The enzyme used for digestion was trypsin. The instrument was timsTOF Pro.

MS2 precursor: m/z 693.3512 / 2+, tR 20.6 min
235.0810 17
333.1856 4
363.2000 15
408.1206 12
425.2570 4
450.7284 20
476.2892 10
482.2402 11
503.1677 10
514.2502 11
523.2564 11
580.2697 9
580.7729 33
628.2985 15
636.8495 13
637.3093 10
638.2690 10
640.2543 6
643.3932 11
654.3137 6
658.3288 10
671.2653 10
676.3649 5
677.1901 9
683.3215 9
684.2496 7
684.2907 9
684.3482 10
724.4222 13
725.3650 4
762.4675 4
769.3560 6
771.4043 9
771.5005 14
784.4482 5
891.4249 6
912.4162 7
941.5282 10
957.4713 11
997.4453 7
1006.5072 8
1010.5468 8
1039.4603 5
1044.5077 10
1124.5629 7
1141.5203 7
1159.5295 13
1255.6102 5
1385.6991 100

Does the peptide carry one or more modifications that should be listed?
None.

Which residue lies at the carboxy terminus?
R, arginine.

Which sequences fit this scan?
* LIDSGEGTHITSR (very strong, 99%)

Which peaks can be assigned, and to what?
  363.2000 y3
  450.7284 y8++
  476.2892 y4
  514.2502 y10-NH3++
  580.2697 y11++
  628.2985 y12-NH3++
  654.3137 b7-H2O
  684.3482 parent-H2O++
  771.4043 y7
  957.4713 y9
  1044.5077 y10
  1124.5629 b11
  1141.5203 y11-H2O
  1159.5295 y11
  1255.6102 y12-NH3
  1385.6991 parent

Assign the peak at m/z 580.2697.
The peak at m/z 580.2697 is y11++: the last 11 residues (DSGEGTHITSR), charge 2+.